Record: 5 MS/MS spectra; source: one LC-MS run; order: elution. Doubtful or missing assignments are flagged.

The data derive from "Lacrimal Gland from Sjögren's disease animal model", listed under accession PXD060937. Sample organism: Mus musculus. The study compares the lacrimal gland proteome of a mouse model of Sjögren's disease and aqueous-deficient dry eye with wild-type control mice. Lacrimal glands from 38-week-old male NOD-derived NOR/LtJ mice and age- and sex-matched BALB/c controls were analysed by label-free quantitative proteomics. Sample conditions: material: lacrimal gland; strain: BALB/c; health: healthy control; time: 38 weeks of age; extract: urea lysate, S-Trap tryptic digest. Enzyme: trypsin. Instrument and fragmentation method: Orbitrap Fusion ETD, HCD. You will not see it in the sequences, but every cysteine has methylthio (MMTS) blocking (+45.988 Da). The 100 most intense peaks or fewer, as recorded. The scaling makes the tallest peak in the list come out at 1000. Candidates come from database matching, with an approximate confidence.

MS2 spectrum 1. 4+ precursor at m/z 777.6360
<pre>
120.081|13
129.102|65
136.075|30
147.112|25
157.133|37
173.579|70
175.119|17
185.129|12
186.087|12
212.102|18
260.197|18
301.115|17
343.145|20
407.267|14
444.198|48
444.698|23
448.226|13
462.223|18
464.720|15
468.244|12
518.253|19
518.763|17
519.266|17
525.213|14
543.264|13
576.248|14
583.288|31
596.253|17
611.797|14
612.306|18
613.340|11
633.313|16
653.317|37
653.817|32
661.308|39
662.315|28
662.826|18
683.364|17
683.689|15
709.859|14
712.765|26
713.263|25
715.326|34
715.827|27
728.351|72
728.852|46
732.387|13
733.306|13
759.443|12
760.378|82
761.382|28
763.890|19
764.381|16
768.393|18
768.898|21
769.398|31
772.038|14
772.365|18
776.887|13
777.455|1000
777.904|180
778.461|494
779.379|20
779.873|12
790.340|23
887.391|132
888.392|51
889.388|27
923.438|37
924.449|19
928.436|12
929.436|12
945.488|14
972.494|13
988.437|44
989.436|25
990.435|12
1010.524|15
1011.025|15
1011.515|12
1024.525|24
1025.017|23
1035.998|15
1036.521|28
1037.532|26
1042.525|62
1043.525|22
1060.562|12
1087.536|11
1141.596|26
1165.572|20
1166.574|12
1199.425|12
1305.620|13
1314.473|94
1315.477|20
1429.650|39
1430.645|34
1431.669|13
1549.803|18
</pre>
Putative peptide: ALSDHHVYLEGTLLKPNMVTPGHACTQK isolated at M+1
How sure: very strong
Elemental formula: C135H216N38O40S3; Explained intensity: 34%
Annotated peaks:
y1	147.112
y4	525.213
y5	596.253
y6	733.306
y7	790.340
y8	887.391
y8++	444.198
y9	988.437
y13	1429.650
y13++	715.326
y14++	779.379
y19++	1035.998
b2	185.129
b6	661.308
b7	760.378
b8	923.438
b8++	462.223
b9	1036.521
b9++	518.763
b10	1165.572
b10++	583.288
b11++	611.797
b14	1549.803
b18++	1010.524
y1-H2O	129.102
b12-H2O	1305.620
b12-H2O++	653.317
b13-H2O++	709.859
a2	157.133
a6	633.313
internal-PN	212.102
internal-PNM	343.145
internal-PNMVT	543.264
imm Y	136.075
y8++ M+1	444.698
b9++ M+1	519.266
b12-H2O++ M+1	653.817
b6 M+1	662.315
y13++ M+1	715.827
b7 M+1	761.382
y14++ M+1	779.873
y8 M+1	888.392
y8 M+2	889.388
b8 M+1	924.449
y9 M+1	989.436
y9 M+2	990.435
b18++ M+1	1011.025
b9 M+1	1037.532
b10 M+1	1166.574
y13 M+1	1430.645

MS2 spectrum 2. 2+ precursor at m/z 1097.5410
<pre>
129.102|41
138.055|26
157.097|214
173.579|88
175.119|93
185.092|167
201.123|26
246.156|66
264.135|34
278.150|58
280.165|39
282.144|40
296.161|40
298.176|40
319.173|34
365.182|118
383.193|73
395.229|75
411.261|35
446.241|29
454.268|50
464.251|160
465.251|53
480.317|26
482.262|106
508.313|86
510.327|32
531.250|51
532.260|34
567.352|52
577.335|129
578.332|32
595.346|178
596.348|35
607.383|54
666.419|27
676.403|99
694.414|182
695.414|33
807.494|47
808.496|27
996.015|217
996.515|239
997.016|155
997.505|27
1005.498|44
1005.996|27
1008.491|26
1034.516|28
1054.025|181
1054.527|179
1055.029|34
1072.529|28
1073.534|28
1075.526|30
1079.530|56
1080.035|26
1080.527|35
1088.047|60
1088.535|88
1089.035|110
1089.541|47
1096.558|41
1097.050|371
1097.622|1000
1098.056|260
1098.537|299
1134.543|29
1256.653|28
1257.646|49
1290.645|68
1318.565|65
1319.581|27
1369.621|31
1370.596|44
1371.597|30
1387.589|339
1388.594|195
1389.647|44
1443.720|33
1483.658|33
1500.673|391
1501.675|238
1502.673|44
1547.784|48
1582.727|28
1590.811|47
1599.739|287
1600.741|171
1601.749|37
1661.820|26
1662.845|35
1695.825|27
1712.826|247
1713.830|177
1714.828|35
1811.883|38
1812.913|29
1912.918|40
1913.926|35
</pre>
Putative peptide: LGHSHAFWALGEELLPDSGR isolated at M+2
How sure: very weak
Annotated peaks:
y1	175.119
y3	319.173
y5	531.250
y10	1072.529
y12	1256.653
b15	1661.820
y9-H2O	997.505
parent-NH3++	1088.047
y10 M+1	1073.534
y12 M+1	1257.646

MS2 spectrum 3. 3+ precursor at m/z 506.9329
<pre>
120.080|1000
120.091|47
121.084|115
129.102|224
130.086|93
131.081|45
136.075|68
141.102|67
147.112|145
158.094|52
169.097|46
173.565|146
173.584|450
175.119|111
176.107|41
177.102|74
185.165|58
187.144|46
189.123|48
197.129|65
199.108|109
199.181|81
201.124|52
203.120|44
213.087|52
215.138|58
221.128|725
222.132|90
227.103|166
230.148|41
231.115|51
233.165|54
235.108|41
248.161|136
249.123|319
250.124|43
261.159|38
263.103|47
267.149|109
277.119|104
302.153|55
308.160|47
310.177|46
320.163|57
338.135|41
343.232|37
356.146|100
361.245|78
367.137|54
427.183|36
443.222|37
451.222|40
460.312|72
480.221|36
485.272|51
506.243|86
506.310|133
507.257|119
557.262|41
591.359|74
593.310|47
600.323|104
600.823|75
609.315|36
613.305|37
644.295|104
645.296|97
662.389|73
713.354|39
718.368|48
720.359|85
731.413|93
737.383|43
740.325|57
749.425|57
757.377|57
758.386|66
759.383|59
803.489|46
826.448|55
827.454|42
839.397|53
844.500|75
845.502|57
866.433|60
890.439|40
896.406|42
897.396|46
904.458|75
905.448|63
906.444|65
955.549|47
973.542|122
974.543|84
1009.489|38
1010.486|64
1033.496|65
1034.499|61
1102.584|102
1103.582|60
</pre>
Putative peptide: TFAPEEIS(-h2o)AMVLTK
How sure: moderate
Other candidates: TFAPEE(-h2o)ISAMVLTK (very weak)
The fragments leave the site open.
Annotated peaks (best match):
y1	147.112
y2	248.161
y3	361.245
y4	460.312
y5	591.359
y6	662.389
y7	731.413
y8	844.500
y9	973.542
y10	1102.584
y11++	600.323
b2	249.123
b3	320.163
y1-H2O	129.102
y1-NH3	130.086
y2-H2O	230.148
y3-H2O	343.232
b2-H2O	231.115
b3-H2O	302.153
b8-H2O	839.397
a2	221.128
internal-AP-CO	141.102
internal-AP	169.097
internal-LT-CO	187.144
internal-LT-H2O	197.129
internal-PE-CO	199.108
internal-LT	215.138
internal-PE	227.103
internal-PEE-H2O	338.135
internal-PEE	356.146
internal-APEE	427.183
imm F	120.080
imm F M+1	121.084
a2 M+1	222.132
b2 M+1	250.124
y11++ M+1	600.823
y8 M+1	845.502
y9 M+1	974.543
y10 M+1	1103.582

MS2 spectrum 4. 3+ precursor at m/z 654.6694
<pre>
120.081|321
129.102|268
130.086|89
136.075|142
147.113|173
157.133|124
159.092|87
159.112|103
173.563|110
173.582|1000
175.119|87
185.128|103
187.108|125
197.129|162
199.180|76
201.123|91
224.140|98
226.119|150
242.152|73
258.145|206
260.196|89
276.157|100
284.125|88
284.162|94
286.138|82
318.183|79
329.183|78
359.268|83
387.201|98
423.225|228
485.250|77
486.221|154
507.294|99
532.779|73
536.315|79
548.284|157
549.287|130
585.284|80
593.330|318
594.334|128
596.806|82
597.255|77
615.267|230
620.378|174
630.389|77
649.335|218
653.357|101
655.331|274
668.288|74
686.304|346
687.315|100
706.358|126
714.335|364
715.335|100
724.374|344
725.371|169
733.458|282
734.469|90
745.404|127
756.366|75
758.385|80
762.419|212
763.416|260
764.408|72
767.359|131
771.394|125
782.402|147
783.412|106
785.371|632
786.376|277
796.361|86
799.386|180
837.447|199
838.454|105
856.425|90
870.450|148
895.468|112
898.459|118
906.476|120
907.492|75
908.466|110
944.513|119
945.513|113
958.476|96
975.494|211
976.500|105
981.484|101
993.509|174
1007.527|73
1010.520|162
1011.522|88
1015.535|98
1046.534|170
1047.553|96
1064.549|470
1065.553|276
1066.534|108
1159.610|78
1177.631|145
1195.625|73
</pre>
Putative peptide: VPSTEAEALASS(-h2o)LMGLFEK
How sure: strong
Other candidates: VPSTEAEALAS(-h2o)SLMGLFEK (very weak)
The fragments leave the site open.
Elemental formula: C87H140N20O29S; Error: +2.4 ppm; Explained intensity: 46%; Protein: Rab GDP dissociation inhibitor beta (Gdi2, Q61598)
Annotated peaks (best match):
y1	147.113
y2	276.157
y3	423.225
y4	536.315
y5	593.330
y6	724.374
y7	837.447
y8	906.476
y9	993.509
y10	1064.549
y10++	532.779
y11	1177.631
b2	197.129
b3	284.162
b6	585.284
b7	714.335
b8	785.371
b9	898.459
y1-H2O	129.102
y1-NH3	130.086
y2-H2O	258.145
y6-H2O	706.358
y9-H2O	975.494
y10-H2O	1046.534
y11-H2O	1159.610
b8-H2O	767.359
internal-PST	286.138
internal-GLF	318.183
internal-PSTEA	486.221
internal-PSTEAE	615.267
imm F	120.081
y5 M+1	594.334
b7 M+1	715.335
y6 M+1	725.371
b8 M+1	786.376
y7 M+1	838.454
y9-H2O M+1	976.500
y10 M+1	1065.553

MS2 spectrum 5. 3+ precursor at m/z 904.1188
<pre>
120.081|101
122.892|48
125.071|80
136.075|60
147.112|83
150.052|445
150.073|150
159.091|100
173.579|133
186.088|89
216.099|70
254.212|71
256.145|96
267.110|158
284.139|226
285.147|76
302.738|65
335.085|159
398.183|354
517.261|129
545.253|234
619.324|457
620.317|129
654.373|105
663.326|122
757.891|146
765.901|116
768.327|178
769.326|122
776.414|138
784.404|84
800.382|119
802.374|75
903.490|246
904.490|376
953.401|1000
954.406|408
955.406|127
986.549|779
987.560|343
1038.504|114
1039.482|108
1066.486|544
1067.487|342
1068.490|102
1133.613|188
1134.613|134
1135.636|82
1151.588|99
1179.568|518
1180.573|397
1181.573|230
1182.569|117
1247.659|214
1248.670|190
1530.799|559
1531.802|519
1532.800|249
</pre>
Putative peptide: HEPVGVCGQIIPWNFPLLMQAWK isolated at M+1
How sure: very strong
Elemental formula: C127H189N31O29S3; Explained intensity: 77%; Protein: Aldehyde dehydrogenase, mitochondrial (Aldh2, P47738)
Annotated peaks:
y1	147.112
y5	663.326
y6	776.414
y8	986.549
y9	1133.613
y10	1247.659
y12	1530.799
y12++	765.901
b2	267.110
b6	619.324
b7	768.327
b9	953.401
b10	1066.486
b11	1179.568
b3-H2O++	173.579
internal-GQ	186.088
internal-PW-CO	256.145
internal-PW	284.139
internal-CGQ	335.085
internal-PWN	398.183
internal-PWNF	545.253
imm F	120.081
imm W	159.091
b7 M+1	769.326
b9 M+1	954.406
b9 M+2	955.406
y8 M+1	987.560
b10 M+1	1067.487
b10 M+2	1068.490
y9 M+1	1134.613
b11 M+1	1180.573
b11 M+2	1181.573
b11 M+3	1182.569
y10 M+1	1248.670
y12 M+1	1531.802
y12 M+2	1532.800